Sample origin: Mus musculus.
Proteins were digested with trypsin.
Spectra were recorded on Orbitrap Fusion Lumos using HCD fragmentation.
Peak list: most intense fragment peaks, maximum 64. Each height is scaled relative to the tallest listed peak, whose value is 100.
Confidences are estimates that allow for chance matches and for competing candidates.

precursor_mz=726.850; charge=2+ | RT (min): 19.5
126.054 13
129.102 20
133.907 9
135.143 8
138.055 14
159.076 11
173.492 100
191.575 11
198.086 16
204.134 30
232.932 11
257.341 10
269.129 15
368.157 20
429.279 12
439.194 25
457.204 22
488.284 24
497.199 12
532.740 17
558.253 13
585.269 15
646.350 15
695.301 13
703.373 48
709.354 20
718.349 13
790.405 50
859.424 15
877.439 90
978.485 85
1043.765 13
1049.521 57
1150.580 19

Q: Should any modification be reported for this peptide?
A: No reportable modification.

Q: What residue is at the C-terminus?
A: K (lysine).

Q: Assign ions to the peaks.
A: 204.134 [y(2)]; 488.284 [y(6)]; 646.350 [y(8)]; 703.373 [y(9)]; 790.405 [y(10)]; 877.439 [y(11)]; 978.485 [y(12)]; 1049.521 [y(13)]; 1150.580 [y(14)]; 159.076 [b(2)]; 129.102 [y(1)-H2O]; 859.424 [y(11)-H2O]; 198.086 [b(3)-H2O]; 457.204 [b(6)-H2O]; 558.253 [b(7)-H2O]

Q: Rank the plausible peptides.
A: GTGSTATSSGSAGGAVGK [confident, 99%]

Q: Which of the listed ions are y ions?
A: y2, y6, y8, y9, y10, y11, y12, y13 and y14.

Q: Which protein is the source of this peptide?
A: Eukaryotic translation initiation factor 3 subunit H (Eif3h, Q91WK2), residues 7 to 24; number of other genes with the same peptide: 1.

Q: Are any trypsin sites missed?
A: None.